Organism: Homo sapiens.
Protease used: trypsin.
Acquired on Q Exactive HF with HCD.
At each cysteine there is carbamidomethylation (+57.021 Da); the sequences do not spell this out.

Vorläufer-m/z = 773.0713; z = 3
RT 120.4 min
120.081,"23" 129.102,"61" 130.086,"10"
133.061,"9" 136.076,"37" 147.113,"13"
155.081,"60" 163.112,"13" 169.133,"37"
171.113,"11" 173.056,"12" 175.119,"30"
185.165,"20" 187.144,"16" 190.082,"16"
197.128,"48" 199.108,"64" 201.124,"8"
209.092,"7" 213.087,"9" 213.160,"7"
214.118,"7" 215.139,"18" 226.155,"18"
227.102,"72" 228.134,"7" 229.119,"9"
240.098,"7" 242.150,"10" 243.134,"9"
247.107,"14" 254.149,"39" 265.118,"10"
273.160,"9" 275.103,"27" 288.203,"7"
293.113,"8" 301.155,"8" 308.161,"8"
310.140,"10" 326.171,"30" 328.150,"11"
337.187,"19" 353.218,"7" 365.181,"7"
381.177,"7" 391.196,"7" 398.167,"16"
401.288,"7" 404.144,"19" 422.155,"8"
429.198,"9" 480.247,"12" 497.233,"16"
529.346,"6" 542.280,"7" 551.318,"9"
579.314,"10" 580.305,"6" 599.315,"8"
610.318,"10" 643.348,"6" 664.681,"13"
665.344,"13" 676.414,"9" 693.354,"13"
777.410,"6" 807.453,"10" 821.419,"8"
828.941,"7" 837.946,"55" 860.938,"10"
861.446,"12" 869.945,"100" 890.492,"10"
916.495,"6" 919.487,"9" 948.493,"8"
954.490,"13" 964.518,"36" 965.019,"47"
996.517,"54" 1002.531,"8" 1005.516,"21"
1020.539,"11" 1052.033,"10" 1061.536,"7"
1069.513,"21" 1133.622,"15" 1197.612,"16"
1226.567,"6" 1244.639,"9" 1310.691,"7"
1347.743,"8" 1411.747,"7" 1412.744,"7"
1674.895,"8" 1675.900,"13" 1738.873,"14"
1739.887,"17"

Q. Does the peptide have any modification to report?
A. Yes, namely oxidation on M14.

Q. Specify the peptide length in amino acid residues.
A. Length: 20 residues.

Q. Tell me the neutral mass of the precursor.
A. 2316.192 Da. Working: subtract the proton mass 1.00728 from the m/z, then multiply by 3.

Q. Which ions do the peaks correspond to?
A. y1 +R = 175.119, y2 +L = 288.203, y3 +L = 401.288, y4 +Q = 529.346, y5 +F = 676.414, y6 +M = 807.453, y7 +M(+15.99) = 954.490, y8 +D = 1069.513, y9 +K = 1197.612, y9^2+ = 599.315, y10 +I = 1310.691, y11 +T = 1411.747, y13^2+ +TE = 821.419, y14 +P = 1738.873, y14^2+ = 869.945, y15^2+ +V = 919.487, y17^2+ +PG = 996.517, y17^3+ = 664.681, b2 +VP = 197.128, b3 +E = 326.171, b5 +PG = 480.247, b6 +V = 579.314, b8 +PT = 777.410, y7-CH4SO = 890.492, y8-CH4SO = 1005.516, y11-CH4SO = 1347.743, y14-CH4SO = 1674.895, y14-CH4SO^2+ = 837.946, y14-H2O^2+ = 860.938, y17-CH4SO^2+ = 964.518, y18-H2O^2+ = 1052.033, b3-H2O = 308.161, a2 = 169.133, a6 = 551.318, int PGV = 254.149, int PTE-H2O = 310.140, int PTE = 328.150, int PEPG = 381.177, int PTET = 429.198, int PTETI = 542.280, immonium F = 120.081, y14-H2O^2+ 13C = 861.446, y17-CH4SO^2+ 13C = 965.019, y11 13C = 1412.744, y14-CH4SO 13C = 1675.900, y14 13C = 1739.887

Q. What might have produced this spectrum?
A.
  VPEPGVPTETIKDM(+15.99)MFQLLR | fairly high
  VPEPGVPTETIKDMM(+15.99)FQLLR | very low
These differ only in where the modification sits.